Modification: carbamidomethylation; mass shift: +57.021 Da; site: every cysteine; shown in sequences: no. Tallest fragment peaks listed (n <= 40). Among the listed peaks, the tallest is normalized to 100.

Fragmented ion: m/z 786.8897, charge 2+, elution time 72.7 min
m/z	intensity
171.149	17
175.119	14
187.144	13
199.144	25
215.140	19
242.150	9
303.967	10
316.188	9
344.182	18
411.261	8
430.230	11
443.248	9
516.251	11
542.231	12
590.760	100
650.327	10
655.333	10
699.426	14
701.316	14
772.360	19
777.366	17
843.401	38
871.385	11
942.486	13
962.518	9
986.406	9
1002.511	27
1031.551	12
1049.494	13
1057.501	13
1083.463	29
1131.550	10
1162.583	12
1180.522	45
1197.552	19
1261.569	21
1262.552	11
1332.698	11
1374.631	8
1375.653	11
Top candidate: VVIGM(ox)DVAASEFYR
Estimated confidence: almost certain, 99%
Runners-up: none found
Monoisotopic mass: 1571.7654 Da | Mass error: -0.3 ppm | Intensity explained: 28% | Order not fixed by the main ion series: G4-M5, D6-V7, S10-Y13
Fragment annotation: 171.149 -> a2; 175.119 -> y1; 199.144 -> b2; 242.150 -> internal-VAA; 701.316 -> y5; 772.360 -> y6; 843.401 -> y7; 1057.501 -> y9; 1197.552 -> y11-CH4SO; 1261.569 -> y11; 1374.631 -> y12

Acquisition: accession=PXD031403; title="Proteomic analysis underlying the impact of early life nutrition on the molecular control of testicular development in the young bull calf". The sample originates from Bos taurus. Experimental condition: material: testes parenchyma. Proteolytic enzyme: trypsin. The instrument was Q Exactive, and the fragmentation method was HCD.